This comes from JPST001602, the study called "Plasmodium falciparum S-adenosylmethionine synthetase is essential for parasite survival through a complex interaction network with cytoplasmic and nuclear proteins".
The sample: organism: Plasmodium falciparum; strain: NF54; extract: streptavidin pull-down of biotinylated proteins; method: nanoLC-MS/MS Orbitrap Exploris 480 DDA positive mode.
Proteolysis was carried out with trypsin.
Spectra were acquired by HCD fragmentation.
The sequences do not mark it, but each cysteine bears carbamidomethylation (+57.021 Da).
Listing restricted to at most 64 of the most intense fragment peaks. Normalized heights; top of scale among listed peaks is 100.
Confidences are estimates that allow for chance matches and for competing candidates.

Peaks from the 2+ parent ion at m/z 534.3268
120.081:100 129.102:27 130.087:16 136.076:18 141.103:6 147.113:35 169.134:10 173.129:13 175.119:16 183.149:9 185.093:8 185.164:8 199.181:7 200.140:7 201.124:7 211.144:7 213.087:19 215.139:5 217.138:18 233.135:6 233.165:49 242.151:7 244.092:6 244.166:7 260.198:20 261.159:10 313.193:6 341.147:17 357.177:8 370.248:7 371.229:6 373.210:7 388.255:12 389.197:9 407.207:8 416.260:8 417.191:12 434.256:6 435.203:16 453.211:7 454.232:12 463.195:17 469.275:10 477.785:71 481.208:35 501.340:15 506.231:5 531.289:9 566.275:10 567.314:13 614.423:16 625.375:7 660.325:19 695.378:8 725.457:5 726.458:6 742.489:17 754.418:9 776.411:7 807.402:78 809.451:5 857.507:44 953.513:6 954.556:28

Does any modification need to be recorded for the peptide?
No modifications to list.

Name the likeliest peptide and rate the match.
LPDQLIQIK
Reliability: confident, 99%

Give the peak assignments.
129.102 = y1-H2O | 130.087 = y1-NH3 | 147.113 = y1 | 183.149 = a2 | 211.144 = b2 | 260.198 = y2 | 341.147 = PDQ internal | 357.177 = DQL internal | 370.248 = y3-H2O | 371.229 = y3-NH3 | 388.255 = y3 | 454.232 = b4 | 469.275 = y8-NH3++ | 477.785 = y8++ | 501.340 = y4 | 567.314 = b5 | 614.423 = y5 | 725.457 = y6-NH3 | 742.489 = y6 | 857.507 = y7 | 954.556 = y8